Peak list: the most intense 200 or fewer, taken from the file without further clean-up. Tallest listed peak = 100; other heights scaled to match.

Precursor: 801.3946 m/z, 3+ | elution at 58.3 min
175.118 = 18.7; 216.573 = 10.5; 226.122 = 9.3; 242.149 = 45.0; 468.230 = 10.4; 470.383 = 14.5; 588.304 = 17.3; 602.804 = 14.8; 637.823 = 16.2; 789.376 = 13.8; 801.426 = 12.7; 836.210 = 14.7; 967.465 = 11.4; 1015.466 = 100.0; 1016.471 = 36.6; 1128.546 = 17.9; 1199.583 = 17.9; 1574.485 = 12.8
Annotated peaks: y9 (1015.466); b2 (242.149); y9 M+1 (1016.471); y1 (175.118); y11 (1199.583); y10 (1128.546); b11++ (637.823); y7 (789.376)
Possible sequences:
1. LQMVHDLQTHALPEGGEELER	0.90
Chemical formula: C102H164N30O35S; Precursor mass error: -3.2 ppm; Share of listed intensity explained: 67%; Backbone bonds with an ion: 6 of 20; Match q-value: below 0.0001; Protein's organism: Nitrospira moscoviensis; Residues whose order the peaks leave open: L1-Q2, M3-H10, P13-E14, G15-E20

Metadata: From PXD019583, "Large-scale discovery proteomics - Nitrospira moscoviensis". Sample from Nitrospira moscoviensis. Recorded for this sample: run type: fraction series; strain: M-1; genome: NZ_CP011801.1; material: cells; medium: NOB mineral salts medium with nitrite; setting: membrane bioreactor, steady state; extract: soluble protein fraction, high pH reversed-phase fractionated; fraction: high pH fraction 8. Peptides were generated by digestion with trypsin. The data come from Q Exactive.